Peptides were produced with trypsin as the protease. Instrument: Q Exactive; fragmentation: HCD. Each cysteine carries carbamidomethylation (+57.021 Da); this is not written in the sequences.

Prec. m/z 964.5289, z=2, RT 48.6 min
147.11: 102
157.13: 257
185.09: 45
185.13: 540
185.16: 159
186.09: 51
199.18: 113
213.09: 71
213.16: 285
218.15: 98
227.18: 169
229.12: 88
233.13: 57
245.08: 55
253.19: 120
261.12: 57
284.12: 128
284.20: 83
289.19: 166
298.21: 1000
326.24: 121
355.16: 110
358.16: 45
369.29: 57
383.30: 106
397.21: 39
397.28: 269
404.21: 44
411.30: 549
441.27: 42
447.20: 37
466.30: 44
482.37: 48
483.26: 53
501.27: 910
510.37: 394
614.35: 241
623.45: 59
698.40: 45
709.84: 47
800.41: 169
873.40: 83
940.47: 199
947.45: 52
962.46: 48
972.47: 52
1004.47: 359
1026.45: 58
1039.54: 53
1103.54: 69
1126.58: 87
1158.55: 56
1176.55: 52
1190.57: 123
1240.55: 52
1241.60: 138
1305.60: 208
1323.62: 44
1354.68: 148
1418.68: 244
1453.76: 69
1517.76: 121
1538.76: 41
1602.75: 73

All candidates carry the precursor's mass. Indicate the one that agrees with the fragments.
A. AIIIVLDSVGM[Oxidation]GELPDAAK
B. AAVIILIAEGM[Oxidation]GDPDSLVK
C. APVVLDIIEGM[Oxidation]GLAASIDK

A

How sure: confident, 99%
Peak labels: y1 = 147.11, a2 = 157.13, PD-CO internal = 185.09, b2 = 185.13, IV-CO internal = 185.16, II-CO internal = 199.18, PD internal = 213.09, IV internal = 213.16, y2 = 218.15, II internal = 227.18, LD internal = 229.12, PDA internal = 284.12, y3 = 289.19, b3 = 298.21, IIV internal = 326.24, PDAA internal = 355.16, a4 = 383.30, GELP internal = 397.21, y4 = 404.21, b4 = 411.30, IVLD internal = 441.27, a5 = 482.37, y5-H2O = 483.26, y5 = 501.27, b5 = 510.37, y6 = 614.35, b6 = 623.45, y8 = 800.41, y10-CH4SO = 940.47, y9 = 947.45, y10 = 1004.47, y11-CH4SO = 1039.54, y11 = 1103.54, y12-CH4SO = 1126.58, y12 = 1190.57, y13-CH4SO = 1241.60, y13 = 1305.60, y14-CH4SO = 1354.68, y14 = 1418.68, y15-CH4SO = 1453.76, y15 = 1517.76